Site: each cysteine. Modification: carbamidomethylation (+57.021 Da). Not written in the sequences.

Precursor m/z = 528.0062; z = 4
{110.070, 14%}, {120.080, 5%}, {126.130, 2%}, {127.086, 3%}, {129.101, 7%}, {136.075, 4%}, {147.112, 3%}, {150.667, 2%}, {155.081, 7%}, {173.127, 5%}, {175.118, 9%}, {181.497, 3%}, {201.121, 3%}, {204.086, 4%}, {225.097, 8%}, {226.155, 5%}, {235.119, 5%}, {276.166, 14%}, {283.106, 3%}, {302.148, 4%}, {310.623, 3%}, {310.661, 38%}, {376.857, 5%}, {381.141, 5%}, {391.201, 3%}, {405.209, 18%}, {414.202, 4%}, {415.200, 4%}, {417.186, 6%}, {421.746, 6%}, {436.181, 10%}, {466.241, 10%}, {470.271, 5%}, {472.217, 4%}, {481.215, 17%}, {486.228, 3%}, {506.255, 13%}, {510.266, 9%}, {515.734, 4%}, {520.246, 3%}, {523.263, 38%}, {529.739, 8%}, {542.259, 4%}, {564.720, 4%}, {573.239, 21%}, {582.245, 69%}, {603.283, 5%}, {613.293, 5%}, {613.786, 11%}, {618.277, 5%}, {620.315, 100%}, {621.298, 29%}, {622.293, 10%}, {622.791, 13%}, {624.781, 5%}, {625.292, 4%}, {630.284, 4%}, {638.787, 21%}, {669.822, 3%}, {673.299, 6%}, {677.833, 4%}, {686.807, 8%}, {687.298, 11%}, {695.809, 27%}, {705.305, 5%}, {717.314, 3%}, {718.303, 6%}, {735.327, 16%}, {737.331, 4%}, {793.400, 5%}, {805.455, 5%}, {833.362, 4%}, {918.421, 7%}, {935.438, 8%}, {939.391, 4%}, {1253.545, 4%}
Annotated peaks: 175.118 (y1); 466.241 (y4); 523.263 (y5); 620.315 (y6); 310.661 (y6(2+)); 225.097 (b2); 481.215 (b5); 618.277 (b6); 705.305 (b7); 833.362 (b8); 417.186 (b8(2+)); 582.245 (b11(2+)); 638.787 (b12(2+)); 695.809 (b13(2+)); 302.148 (y3-NH3); 603.283 (y6-NH3); 687.298 (b7-H2O); 573.239 (b11-H2O(2+)); 686.807 (b13-H2O(2+)); 127.086 (internal PG-CO); 155.081 (internal PG); 110.070 (imm H); 120.080 (imm F)
Candidate sequences:
1. HSAANHSQQSDLNVPGFSGR - high
PTMs: none
Elemental formula: C87H133N31O31
Calculated mass: 2107.9784 Da
Error: +8.2 ppm
Intensity explained: 57%
Bonds covered: 12 of 19
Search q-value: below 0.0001
From protein: Uncharacterized protein (TGME49_308860, A0A125YYN9)
Protein's organism: Toxoplasma gondii
Precursor neutral mass: 2107.996 Da
Stretches of unproven order: H1-S2, A3-N5, Q9-D11, F17-G19

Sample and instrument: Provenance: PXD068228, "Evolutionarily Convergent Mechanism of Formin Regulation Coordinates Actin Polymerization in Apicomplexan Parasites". The biological source of the sample is Toxoplasma gondii ME49. Experimental condition: strain: ME49; extract: in-gel tryptic digest. Protease for the digest: trypsin. Measured on Orbitrap Eclipse.